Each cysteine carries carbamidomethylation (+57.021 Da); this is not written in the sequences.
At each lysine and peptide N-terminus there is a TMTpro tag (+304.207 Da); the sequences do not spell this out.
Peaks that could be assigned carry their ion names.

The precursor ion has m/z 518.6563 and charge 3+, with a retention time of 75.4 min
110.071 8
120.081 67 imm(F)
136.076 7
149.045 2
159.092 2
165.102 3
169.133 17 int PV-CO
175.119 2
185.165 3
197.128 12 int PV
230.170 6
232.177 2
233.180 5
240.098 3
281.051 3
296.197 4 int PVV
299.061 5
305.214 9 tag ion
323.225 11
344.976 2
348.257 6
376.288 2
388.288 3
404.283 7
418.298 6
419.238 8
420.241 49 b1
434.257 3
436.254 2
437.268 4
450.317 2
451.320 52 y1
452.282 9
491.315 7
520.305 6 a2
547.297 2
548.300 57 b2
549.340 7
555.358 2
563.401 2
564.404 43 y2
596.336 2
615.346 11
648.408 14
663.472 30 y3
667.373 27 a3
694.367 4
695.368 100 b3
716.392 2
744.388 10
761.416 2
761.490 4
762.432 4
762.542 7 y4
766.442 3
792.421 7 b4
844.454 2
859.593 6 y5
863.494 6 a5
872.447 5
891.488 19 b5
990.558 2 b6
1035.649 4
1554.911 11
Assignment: DQFPVVLK [0.99]
Monoisotopic mass: 1552.9474 Da; Error: -0.2 ppm; Backbone bonds with an ion: 7 of 7; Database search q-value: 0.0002

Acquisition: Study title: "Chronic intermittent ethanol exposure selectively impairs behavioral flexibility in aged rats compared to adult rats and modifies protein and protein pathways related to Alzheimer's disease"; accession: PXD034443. The biological material was derived from Rattus norvegicus. Protein cleavage by trypsin. Instrument = Q Exactive HF.